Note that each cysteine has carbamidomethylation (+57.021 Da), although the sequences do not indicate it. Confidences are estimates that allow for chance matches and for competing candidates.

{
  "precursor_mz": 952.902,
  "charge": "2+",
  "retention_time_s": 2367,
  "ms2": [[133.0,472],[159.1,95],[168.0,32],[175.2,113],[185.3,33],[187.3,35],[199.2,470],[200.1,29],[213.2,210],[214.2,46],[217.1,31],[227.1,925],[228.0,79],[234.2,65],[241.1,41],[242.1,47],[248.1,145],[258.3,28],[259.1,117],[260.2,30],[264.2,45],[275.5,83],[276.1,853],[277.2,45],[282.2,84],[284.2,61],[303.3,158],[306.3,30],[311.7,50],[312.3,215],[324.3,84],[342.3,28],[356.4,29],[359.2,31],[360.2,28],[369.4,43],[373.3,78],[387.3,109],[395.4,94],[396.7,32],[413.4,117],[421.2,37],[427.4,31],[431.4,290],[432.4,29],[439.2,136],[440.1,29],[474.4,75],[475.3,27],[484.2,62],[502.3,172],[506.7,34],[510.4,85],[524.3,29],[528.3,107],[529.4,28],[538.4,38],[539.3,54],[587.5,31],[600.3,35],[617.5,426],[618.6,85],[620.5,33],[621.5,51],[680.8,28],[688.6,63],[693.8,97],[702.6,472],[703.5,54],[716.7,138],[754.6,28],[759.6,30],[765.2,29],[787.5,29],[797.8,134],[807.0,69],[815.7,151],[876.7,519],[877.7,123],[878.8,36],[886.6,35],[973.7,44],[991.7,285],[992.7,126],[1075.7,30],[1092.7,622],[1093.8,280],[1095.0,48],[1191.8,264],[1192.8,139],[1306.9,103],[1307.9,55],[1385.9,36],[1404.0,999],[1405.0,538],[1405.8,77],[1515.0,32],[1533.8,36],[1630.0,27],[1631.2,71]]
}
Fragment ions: [(175.2, "y1 +R"), (303.3, "y2 +Q"), (431.4, "y3 +Q"), (617.5, "y4 +W"), (716.7, "y5 +V"), (876.7, "y6 +C"), (991.7, "y7 +D"), (1092.7, "y8 +T"), (1191.8, "y9 +V"), (1306.9, "y10 +D"), (1404.0, "y11 +P"), (702.6, "y11^2"), (1630.0, "y13 +PE"), (815.7, "y13^2"), (276.1, "b2 +DC"), (373.3, "b3 +P"), (502.3, "b4 +E"), (413.4, "y3-H2O"), (973.7, "y7-H2O"), (1075.7, "y8-NH3"), (1385.9, "y11-H2O"), (693.8, "y11-H2O^2"), (1515.0, "y12-H2O"), (258.3, "b2-H2O"), (484.2, "b4-H2O"), (248.1, "a2"), (474.4, "a4"), (159.1, "W immonium"), (432.4, "y3 iso1"), (618.6, "y4 iso1"), (877.7, "y6 iso1"), (992.7, "y7 iso1"), (1093.8, "y8 iso1"), (1192.8, "y9 iso1"), (1307.9, "y10 iso1"), (1405.0, "y11 iso1")]
Plausible peptides: {"DCPEPDVTDCVWQQR": "almost certain"}
Chemical formula: C78H117N23O29S2; Share of listed intensity explained: 60%

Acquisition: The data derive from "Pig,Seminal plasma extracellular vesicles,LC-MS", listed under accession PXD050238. Sample: Sus scrofa domesticus. Proteolytic enzyme: trypsin. The instrument in this experiment was Orbitrap Fusion; ions were fragmented by HCD. Low-resolution MS/MS; allow 0.5 m/z on fragment masses.